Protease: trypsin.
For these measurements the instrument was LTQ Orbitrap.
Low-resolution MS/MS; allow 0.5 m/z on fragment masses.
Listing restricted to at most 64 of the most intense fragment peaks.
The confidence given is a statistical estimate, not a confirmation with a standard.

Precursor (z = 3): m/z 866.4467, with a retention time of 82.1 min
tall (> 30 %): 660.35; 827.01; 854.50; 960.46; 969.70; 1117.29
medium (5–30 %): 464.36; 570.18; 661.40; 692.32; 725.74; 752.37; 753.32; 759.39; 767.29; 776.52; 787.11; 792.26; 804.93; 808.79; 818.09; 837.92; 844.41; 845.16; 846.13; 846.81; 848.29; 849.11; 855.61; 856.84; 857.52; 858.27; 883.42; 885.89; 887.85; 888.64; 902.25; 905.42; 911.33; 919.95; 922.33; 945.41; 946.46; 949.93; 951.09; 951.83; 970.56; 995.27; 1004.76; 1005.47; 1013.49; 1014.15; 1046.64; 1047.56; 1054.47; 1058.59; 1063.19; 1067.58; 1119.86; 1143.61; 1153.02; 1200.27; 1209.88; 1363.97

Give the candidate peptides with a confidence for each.
* TFSHELSDFGLESTTGEVPVVAIR(+6) (prob. 99%)

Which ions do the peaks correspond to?
464.36 y4, 660.35 y6, 661.40 y6 isotope, 725.74 b13++, 759.39 y7, 767.29 y15++ or b14-H2O++, 776.52 b14++, 827.01 b15++, 888.64 y8, 919.95 b17++, 945.41 y9, 960.46 b18-H2O++, 969.70 b18++, 1046.64 y10, 1047.56 y10 isotope, 1058.59 b20-H2O++, 1063.19 y20++, 1067.58 b20++, 1117.29 b21++, 1143.61 b22-H2O++

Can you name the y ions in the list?
y4, y6, y7, y8, y9, y10 and y20.

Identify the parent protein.
Protein disulfide-isomerase A3 (Pdia3, P27773), residues 306 to 329.